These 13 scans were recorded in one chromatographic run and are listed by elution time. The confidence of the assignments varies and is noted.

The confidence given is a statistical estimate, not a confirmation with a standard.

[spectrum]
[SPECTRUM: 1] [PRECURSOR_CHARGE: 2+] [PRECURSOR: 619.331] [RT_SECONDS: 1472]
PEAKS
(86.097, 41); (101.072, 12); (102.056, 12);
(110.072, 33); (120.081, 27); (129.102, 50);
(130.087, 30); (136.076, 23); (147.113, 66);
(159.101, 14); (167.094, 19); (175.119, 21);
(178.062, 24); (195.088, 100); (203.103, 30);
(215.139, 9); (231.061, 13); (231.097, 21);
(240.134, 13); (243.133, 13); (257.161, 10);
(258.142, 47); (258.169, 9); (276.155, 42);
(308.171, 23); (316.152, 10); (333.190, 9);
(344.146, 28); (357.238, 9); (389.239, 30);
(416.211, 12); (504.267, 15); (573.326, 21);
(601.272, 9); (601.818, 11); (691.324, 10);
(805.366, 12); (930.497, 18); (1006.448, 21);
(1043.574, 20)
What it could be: {"GHLGK[+58.0055]NPSLEK": "70%", "none of these": "30%"}
Measured neutral mass: 1236.647 Da
Annotated peaks: {"147.113": "y1", "276.155": "y2", "389.239": "y3", "573.326": "y5", "930.497": "y8", "1043.574": "y9", "195.088": "b2", "308.171": "b3", "129.102": "y1-H2O", "130.087": "y1-NH3", "258.142": "y2-H2O", "416.211": "b8-H2O^2", "167.094": "a2", "215.139": "internal LE-CO", "243.133": "internal LE", "86.097": "imm(L/I)", "102.056": "imm(E)", "110.072": "imm(H)"}

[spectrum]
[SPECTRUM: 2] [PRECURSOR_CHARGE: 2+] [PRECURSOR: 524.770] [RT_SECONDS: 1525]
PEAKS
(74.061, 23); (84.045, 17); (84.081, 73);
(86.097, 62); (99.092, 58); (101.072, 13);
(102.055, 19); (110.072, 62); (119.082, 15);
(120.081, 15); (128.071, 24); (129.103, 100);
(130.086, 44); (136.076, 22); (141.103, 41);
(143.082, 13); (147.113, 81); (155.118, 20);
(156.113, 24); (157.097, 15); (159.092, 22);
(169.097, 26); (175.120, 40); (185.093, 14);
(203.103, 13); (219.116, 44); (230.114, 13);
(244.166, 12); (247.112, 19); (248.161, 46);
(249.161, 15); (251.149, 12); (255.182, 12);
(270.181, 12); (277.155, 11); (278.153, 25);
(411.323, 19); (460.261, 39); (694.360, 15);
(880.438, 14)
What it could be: {"PAWNHAAGPK": "60%", "none of these": "40%"}
Measured neutral mass: 1047.525 Da
Annotated peaks: {"147.113": "y1", "244.166": "y2", "694.360": "y7", "880.438": "y8", "169.097": "b2", "129.103": "y1-H2O", "130.086": "y1-NH3", "141.103": "a2", "84.081": "imm(K-NH3)", "110.072": "imm(H)", "159.092": "imm(W)"}

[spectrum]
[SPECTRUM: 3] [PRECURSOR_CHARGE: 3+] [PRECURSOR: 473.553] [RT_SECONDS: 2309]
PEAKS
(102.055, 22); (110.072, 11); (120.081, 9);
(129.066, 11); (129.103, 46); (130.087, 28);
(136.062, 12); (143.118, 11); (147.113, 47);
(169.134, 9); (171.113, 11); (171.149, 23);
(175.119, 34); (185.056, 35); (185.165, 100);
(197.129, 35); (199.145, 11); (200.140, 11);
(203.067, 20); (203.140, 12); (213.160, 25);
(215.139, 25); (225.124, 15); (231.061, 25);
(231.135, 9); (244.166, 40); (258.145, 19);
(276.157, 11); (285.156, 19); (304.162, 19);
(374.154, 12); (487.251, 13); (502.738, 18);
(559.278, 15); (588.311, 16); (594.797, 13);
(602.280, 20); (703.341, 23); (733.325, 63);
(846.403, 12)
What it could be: {"DN[+0.9840]ALDRADAAEEK": "98%"}
Modifications: deamidation on N2
Cleavages seen: 5 of 12
Measured neutral mass: 1417.637 Da
Annotated peaks: {"147.113": "y1", "276.157": "y2", "502.738": "y9^2", "559.278": "y10^2", "594.797": "y11^2", "231.061": "b2", "129.103": "y1-H2O", "130.087": "y1-NH3", "258.145": "y2-H2O", "203.067": "a2", "102.055": "imm(E)"}

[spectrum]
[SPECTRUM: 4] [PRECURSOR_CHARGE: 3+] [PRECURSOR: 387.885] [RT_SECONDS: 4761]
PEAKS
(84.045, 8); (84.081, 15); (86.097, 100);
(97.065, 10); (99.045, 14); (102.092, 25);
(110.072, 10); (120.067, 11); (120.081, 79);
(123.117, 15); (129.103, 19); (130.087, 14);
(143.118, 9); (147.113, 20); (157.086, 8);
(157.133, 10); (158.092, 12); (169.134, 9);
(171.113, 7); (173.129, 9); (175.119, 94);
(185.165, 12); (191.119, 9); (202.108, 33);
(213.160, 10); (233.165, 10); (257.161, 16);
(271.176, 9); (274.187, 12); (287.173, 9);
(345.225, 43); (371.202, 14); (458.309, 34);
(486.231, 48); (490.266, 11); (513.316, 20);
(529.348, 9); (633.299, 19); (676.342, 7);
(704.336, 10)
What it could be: {"RVN[+0.9840]DFALAVR": "90%"}
Modifications: deamidation on N3
Cleavages seen: 7 of 9
Measured neutral mass: 1160.633 Da
Annotated peaks: {"175.119": "y1", "274.187": "y2", "345.225": "y3", "458.309": "y4", "529.348": "y5", "371.202": "b3", "486.231": "b4", "633.299": "b5", "704.336": "b6", "158.092": "y1-NH3", "257.161": "y2-NH3", "120.081": "b2-NH3^2", "676.342": "a6", "143.118": "internal AV-CO", "171.113": "internal AV", "86.097": "imm(L/I)"}

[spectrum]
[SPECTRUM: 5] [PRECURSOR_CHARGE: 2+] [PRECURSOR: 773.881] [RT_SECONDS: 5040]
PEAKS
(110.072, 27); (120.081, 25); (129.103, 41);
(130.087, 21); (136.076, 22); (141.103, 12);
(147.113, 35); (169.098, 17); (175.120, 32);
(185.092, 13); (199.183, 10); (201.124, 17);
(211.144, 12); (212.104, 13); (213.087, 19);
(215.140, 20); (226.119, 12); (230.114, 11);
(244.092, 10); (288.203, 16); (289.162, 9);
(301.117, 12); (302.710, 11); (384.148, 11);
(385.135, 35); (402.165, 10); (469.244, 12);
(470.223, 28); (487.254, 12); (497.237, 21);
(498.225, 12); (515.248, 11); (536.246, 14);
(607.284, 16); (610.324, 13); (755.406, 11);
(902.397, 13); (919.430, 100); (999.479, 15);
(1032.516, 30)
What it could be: {"QTDGIIPSQAGW[+31.9898]NK": "85%", "none of these": "15%"}
Modifications: dioxidation on W12
Cleavages seen: 7 of 13
Measured neutral mass: 1545.747 Da
Annotated peaks: {"147.113": "y1", "536.246": "y4", "607.284": "y5", "919.430": "y8", "1032.516": "y9", "230.114": "b2", "402.165": "b4", "515.248": "b5", "129.103": "y1-H2O", "130.087": "y1-NH3", "902.397": "y8-NH3", "212.104": "b2-H2O", "213.087": "b2-NH3", "384.148": "b4-H2O", "385.135": "b4-NH3", "497.237": "b5-H2O", "498.225": "b5-NH3", "610.324": "b6-H2O", "487.254": "a5", "185.092": "internal PS", "211.144": "internal IP"}

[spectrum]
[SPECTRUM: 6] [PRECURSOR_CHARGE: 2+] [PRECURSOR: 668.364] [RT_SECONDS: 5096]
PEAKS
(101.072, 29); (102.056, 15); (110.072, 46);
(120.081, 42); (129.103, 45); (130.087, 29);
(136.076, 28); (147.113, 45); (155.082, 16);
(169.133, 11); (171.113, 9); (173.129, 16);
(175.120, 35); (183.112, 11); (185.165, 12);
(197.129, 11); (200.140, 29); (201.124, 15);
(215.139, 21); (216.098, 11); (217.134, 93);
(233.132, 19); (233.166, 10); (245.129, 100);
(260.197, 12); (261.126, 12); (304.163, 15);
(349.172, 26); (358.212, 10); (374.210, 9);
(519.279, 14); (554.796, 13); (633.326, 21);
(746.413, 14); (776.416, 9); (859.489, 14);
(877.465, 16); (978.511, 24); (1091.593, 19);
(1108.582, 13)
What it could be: {"PFITTTSAEQIK": "99%"}
Modifications: none
Cleavages seen: 6 of 11
Measured neutral mass: 1334.713 Da
Annotated peaks: {"147.113": "y1", "260.197": "y2", "776.416": "y7", "877.465": "y8", "978.511": "y9", "1091.593": "y10", "245.129": "b2", "358.212": "b3", "129.103": "y1-H2O", "130.087": "y1-NH3", "217.134": "a2", "197.129": "internal IT-H2O", "215.139": "internal IT", "101.072": "imm(Q)", "102.056": "imm(E)", "120.081": "imm(F)"}

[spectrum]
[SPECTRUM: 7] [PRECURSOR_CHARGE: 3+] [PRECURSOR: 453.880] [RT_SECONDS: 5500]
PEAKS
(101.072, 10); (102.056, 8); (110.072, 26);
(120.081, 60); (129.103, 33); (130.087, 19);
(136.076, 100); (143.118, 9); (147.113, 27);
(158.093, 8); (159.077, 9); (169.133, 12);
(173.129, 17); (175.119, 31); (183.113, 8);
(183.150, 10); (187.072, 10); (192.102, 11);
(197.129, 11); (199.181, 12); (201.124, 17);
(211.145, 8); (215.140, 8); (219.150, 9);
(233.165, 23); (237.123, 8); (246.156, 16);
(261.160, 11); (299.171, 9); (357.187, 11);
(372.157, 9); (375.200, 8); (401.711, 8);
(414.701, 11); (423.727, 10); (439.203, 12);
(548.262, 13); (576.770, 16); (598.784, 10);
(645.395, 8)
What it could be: {"YTLAQQLEEAR with a calcium ion in place of two protons (+37.947 Da) (unlocalised)": "90%"}
Measured neutral mass: 1358.618 Da
Annotated peaks: {"175.119": "y1", "246.156": "y2", "375.200": "y3", "548.262": "y9^2", "598.784": "y10^2", "158.093": "y1-NH3", "357.187": "y3-H2O", "237.123": "a2", "101.072": "imm(Q)", "102.056": "imm(E)", "136.076": "imm(Y)"}

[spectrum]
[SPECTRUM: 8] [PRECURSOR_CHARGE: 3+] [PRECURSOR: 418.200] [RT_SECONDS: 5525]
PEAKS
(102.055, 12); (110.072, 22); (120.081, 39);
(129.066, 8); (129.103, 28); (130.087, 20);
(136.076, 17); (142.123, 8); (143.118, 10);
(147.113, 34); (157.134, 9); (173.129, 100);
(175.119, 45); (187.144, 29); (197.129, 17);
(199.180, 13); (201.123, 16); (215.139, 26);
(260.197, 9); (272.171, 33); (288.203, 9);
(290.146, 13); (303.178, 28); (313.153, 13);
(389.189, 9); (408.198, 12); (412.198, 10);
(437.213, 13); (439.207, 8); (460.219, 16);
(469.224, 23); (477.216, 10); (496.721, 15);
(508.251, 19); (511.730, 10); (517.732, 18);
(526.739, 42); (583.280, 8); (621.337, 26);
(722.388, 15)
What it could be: {"SLDQLSLGEPR + a calcium ion in place of two protons (+37.947 Da) (site open)": "90%"}
Measured neutral mass: 1251.578 Da
Annotated peaks: {"175.119": "y1", "272.171": "y2", "469.224": "y8^2", "313.153": "y8^3", "526.739": "y9^2", "583.280": "y10^2", "389.189": "y10^3", "201.123": "b2", "460.219": "y8-H2O^2", "517.732": "y9-H2O^2", "173.129": "a2", "412.198": "p-H2O^3"}

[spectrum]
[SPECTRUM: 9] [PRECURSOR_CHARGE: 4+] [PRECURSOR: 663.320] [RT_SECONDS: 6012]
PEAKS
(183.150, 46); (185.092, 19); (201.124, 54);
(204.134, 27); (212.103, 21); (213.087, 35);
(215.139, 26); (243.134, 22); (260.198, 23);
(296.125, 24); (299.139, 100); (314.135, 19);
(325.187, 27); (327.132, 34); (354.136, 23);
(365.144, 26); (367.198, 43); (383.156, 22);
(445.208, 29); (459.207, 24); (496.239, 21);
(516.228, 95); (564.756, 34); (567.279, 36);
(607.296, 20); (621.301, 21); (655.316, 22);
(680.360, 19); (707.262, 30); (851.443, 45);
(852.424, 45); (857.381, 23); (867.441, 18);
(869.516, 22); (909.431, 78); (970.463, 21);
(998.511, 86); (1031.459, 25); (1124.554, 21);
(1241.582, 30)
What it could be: {"GGHHGNM[+15.9949]PINPLPDTSVGGDIAEYGK at M+1": "75%", "GGH[+15.9949]HGNMPINPLPDTSVGGDIAEYGK at M+1": "5%", "GGHH[+15.9949]GNMPINPLPDTSVGGDIAEYGK at M+1": "5%"}
The doubt is over which residue is modified.
Measured neutral mass: 2649.251 Da (M+1 peak)
Annotated peaks (first sequence): {"204.134": "y2", "367.198": "y3", "496.239": "y4", "567.279": "y5", "680.360": "y6", "852.424": "y8", "909.431": "y9", "707.262": "b7", "354.136": "b7^2", "459.207": "b9^2", "1031.459": "b10", "516.228": "b10^2", "564.756": "b11^2", "1241.582": "b12", "621.301": "b12^2", "185.092": "internal PD-CO", "212.103": "internal NP", "213.087": "internal PD", "296.125": "internal PDT-H2O", "314.135": "internal PDT", "325.187": "internal PIN"}

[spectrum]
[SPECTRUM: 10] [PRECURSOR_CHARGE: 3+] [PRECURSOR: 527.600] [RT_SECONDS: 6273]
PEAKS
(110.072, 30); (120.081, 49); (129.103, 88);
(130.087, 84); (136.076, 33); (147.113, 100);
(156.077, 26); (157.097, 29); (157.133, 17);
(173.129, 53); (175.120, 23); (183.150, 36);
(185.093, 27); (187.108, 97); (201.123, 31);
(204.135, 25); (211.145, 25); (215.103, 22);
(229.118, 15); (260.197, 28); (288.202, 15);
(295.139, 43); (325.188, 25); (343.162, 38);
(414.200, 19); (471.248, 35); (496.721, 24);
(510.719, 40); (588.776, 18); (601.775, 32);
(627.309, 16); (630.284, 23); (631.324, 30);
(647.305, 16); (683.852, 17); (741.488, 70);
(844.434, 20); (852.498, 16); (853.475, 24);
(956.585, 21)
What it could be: {"DVLASAPQAEVTTLK, carrying a calcium ion in place of two protons (+37.947 Da) at an undetermined site": "40%", "none of these": "60%"}
Measured neutral mass: 1579.778 Da
Annotated peaks: {"147.113": "y1", "260.197": "y2", "627.309": "y12^2", "683.852": "y13^2", "215.103": "b2", "129.103": "y1-H2O", "130.087": "y1-NH3", "187.108": "a2"}

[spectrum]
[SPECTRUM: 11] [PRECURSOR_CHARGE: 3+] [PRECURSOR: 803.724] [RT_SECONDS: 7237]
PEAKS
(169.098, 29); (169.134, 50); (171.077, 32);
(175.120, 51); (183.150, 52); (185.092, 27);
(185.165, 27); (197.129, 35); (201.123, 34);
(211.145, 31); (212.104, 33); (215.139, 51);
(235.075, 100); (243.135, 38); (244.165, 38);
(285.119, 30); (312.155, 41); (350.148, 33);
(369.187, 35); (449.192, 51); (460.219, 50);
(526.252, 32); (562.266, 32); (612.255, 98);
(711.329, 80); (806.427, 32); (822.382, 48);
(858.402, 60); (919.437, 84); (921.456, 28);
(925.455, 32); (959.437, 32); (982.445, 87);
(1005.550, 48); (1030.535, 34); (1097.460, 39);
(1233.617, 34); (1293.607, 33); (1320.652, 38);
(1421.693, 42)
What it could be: {"SM[+15.9949]NPIEADITSGQELC[+57.0215]TELRK at M+1": "90%"}
Modifications: oxidation on M2 and carbamidomethylation on C16
Cleavages seen: 7 of 20
Measured neutral mass: 2408.150 Da (M+1 peak)
Annotated peaks: {"806.427": "y6", "1233.617": "y10", "1320.652": "y11", "1421.693": "y12", "925.455": "y16^2", "1030.535": "y18^2", "235.075": "b2", "171.077": "b2-CH4SO", "285.119": "b3-CH4SO"}

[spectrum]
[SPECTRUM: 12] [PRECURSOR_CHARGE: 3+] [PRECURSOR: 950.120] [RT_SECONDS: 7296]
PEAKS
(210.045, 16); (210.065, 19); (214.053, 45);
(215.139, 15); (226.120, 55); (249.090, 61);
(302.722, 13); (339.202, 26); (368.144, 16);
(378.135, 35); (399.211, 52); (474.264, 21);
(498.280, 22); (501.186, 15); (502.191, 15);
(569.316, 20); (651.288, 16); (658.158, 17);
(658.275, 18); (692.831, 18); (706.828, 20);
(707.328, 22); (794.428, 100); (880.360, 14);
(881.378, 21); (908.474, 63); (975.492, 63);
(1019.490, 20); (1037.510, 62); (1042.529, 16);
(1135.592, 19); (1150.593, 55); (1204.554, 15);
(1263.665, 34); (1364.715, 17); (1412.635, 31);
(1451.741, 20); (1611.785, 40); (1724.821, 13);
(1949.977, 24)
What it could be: {"TM[+15.9949]ESTFGQPQLC[+57.0215]STLLENPQAVSHR at M+1": "98%"}
Modifications: oxidation on M2 and carbamidomethylation on C12
Cleavages seen: 14 of 24
Measured neutral mass: 2847.338 Da (M+1 peak)
Annotated peaks: {"399.211": "y3", "498.280": "y4", "569.316": "y5", "794.428": "y7", "908.474": "y8", "1037.510": "y9", "1150.593": "y10", "1263.665": "y11", "1364.715": "y12", "1451.741": "y13", "1611.785": "y14", "1949.977": "y17", "975.492": "y17^2", "249.090": "b2", "378.135": "b3", "1019.490": "y9-H2O", "880.360": "b8-H2O", "215.139": "internal TL", "226.120": "internal QP", "339.202": "internal PQL"}

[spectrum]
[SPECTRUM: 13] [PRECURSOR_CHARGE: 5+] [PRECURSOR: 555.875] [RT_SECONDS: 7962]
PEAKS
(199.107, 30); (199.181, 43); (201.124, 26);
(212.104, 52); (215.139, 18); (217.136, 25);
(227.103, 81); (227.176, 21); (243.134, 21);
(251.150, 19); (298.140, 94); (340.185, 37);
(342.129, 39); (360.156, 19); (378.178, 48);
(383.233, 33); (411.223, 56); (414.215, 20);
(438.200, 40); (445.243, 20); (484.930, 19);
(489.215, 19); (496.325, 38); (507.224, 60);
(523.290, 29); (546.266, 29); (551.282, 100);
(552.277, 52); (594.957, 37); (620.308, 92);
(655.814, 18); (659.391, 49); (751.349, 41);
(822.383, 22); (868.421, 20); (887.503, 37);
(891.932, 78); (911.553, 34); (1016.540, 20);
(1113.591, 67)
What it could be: {"FPDIPIHVHTHDTSGAGVAAMLEC[+57.0215]AK at M+1": "90%"}
Modifications: carbamidomethylation on C24
Cleavages seen: 7 of 25
Measured neutral mass: 2774.339 Da (M+1 peak)
Annotated peaks: {"378.178": "y3", "507.224": "y4", "620.308": "y5", "751.349": "y6", "822.383": "y7", "360.156": "b3", "891.932": "b17^2", "594.957": "b17^3", "201.124": "y2-NH3", "489.215": "y4-H2O", "217.136": "a2"}

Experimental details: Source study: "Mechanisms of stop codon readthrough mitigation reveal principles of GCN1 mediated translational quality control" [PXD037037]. Species listed for the study: Caenorhabditis elegans and Homo sapiens. The study examines how metazoan cells clear proteins made by stop codon readthrough into the 3′UTR, involving the BAG6 chaperone complex and the ribosome collision sensor GCN1. Proteomics covers affinity pull-downs (GFP-Trap interactome and mRNA pull-down of a YFP reporter) from C. elegans and samples from human HEK293 cells. The proteins were cleaved with trypsin. Note that the data were acquired on Q Exactive HF with HCD fragmentation.